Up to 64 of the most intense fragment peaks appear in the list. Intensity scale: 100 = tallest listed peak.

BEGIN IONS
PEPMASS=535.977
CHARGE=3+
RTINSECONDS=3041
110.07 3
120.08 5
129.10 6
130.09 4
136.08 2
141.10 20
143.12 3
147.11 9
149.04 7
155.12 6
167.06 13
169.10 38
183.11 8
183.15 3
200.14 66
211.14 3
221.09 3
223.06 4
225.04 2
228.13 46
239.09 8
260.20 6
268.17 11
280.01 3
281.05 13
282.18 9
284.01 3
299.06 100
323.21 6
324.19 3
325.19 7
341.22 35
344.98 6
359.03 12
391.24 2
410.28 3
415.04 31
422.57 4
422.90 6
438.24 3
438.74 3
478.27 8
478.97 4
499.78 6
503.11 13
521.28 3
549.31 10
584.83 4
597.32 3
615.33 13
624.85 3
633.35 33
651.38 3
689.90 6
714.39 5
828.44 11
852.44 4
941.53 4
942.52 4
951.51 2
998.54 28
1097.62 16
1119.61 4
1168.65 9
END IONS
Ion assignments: Imm-H 110.07, y1-H2O 129.10, y1-NH3 130.09, internal PA-CO 141.10, y1 147.11, internal PA 169.10, internal IP-CO 183.15, a2 200.14, internal IP 211.14, b2 228.13, y2 260.20, internal PAV 268.17, internal IPA 282.18, b3-H2O 323.21, b3-NH3 324.19, internal PAVG 325.19, b3 341.22, y3 391.24, y12^3 422.57, y12^3 M+1 422.90, y4 478.27, y9^2 499.78, y10^2 549.31, y11^2 584.83, y5-H2O 597.32, y5 615.33, y12^2 633.35, y13^2 689.90, y6 714.39, y7 828.44, y8 941.53, y9 998.54, y10 1097.62, y11 1168.65
Possible identities:
1. NLIPAVGLNVHSMLK	0.99
Elemental formula: C72H124N20O19S
Theoretical neutral mass: 1604.9072 Da
Explained intensity: 61%
Organism: Homo sapiens
Order not shown by the fragments: N1-L2

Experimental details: Sample origin: Homo sapiens. Fragment ions were generated by HCD.